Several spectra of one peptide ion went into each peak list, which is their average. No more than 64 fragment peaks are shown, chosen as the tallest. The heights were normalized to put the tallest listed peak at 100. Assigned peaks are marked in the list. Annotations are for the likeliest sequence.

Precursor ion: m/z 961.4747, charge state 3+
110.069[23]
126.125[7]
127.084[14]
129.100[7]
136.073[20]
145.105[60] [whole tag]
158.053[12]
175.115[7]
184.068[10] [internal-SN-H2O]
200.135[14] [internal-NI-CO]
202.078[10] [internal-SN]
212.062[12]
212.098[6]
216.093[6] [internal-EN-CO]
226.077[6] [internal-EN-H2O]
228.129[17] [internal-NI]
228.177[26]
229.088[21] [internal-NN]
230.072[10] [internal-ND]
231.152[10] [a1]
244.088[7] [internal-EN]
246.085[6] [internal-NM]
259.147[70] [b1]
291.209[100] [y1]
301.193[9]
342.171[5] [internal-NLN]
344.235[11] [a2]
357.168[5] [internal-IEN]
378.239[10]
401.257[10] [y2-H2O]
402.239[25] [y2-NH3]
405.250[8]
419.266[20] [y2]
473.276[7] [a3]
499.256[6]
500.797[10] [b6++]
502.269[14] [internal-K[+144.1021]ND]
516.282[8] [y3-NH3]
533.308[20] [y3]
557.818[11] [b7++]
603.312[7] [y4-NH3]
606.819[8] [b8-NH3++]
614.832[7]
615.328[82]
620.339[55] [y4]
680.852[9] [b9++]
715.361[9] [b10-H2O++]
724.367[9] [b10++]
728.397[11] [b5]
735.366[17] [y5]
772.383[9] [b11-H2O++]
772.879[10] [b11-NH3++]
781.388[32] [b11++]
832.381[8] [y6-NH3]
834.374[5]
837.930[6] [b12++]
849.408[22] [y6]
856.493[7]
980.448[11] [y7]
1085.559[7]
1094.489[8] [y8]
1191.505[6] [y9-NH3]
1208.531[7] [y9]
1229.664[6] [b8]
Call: [+144.1021]-NIENIK[+144.1021]NDMSNLNNMNDSNQK[+144.1021]
Confidence: 99%
Modified residues: an iTRAQ 4-plex tag on the N-terminus, an iTRAQ 4-plex tag on K6 and an iTRAQ 4-plex tag on K21; Chemical formula: C108[13C]9H196N35[15N]3O42S2; Calculated mass: 2881.4024 Da; Cleavages seen: 17 of 20; Residues whose order the peaks leave open: I2-I5

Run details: Source species: Plasmodium falciparum. Fragment ions were generated by HCD.